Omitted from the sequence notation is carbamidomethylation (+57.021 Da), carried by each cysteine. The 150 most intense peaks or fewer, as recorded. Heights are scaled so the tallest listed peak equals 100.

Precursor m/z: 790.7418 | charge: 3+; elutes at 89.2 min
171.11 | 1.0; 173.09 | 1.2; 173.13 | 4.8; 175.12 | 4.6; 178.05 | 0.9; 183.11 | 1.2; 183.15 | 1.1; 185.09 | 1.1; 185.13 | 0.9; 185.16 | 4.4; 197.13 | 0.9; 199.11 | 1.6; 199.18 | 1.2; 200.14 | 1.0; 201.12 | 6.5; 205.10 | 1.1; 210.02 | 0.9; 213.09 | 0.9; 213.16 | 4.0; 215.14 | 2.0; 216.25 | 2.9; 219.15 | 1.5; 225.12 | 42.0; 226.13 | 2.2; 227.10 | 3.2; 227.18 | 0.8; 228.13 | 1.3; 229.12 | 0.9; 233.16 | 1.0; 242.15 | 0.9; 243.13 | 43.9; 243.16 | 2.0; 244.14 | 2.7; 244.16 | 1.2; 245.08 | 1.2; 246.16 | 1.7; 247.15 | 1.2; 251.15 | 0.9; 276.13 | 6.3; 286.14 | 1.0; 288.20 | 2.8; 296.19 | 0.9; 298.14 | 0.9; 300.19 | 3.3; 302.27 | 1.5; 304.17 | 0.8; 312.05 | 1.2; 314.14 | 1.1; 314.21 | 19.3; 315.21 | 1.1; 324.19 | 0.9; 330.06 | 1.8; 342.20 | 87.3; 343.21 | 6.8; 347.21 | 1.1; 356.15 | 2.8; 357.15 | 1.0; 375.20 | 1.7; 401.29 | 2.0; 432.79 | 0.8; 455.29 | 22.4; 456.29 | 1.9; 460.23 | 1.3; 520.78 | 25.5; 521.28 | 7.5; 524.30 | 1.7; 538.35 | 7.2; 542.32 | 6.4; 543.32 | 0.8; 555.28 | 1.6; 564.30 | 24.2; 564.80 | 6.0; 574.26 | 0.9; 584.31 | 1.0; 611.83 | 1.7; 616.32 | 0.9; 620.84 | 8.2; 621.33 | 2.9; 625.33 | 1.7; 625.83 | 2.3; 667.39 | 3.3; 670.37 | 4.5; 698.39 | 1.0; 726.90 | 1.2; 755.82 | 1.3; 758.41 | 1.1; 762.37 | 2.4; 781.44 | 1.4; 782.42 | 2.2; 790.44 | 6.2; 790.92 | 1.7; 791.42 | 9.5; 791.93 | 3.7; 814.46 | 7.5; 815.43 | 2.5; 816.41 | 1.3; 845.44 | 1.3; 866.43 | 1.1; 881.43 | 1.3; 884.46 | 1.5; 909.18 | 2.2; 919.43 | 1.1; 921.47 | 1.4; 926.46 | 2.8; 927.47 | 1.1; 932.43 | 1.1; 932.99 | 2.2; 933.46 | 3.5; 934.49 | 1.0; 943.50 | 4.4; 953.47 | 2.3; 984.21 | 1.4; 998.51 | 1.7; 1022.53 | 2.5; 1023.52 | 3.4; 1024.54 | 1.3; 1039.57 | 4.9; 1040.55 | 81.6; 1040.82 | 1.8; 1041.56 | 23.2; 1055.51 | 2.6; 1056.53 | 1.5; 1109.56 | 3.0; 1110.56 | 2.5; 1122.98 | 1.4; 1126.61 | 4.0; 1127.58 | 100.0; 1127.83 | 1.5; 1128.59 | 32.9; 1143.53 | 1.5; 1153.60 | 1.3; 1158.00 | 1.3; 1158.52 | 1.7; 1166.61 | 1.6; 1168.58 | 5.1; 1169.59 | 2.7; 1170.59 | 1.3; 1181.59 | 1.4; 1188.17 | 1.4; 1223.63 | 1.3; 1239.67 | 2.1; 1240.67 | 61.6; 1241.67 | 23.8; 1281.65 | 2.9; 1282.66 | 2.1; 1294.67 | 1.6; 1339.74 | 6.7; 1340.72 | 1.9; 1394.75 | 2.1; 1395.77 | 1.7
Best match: AGFVMGEGAGVLILETEEHALAR, 0.90
Mods: none | Chemical formula: C104H168N28O33S | Calculated monoisotopic mass: 2369.2049 Da | Precursor error: -0.6 ppm | Explained intensity: 5% | Backbone bonds with an ion: 10 of 22 | Protein match: Nodulation protein E (KAS, D8LRQ2) | Observed mass: 2369.204 Da
Matched peaks: 175.12 is y1, 246.16 is y2, 276.13 is b3, 347.21 is a4, 375.20 is b4, 926.46 is y8, 927.47 is y8 iso1, 932.99 is y18(2+), 998.51 is y19(2+), 1055.51 is y9, 1168.58 is y10, 1169.59 is y10 iso1, 1170.59 is y10 iso2, 1281.65 is y11, 1282.66 is y11 iso1, 1394.75 is y12, 1395.77 is y12 iso1

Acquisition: Material from Ectocarpus siliculosus was analysed. Sample conditions: strain: Ec32; material: histones from isolated nuclei; extract: acid-extracted histones, SDS-PAGE gel band, protease digest. The proteins were cleaved with trypsin. Tandem mass spectra were obtained on Q Exactive HF-X by means of HCD fragmentation.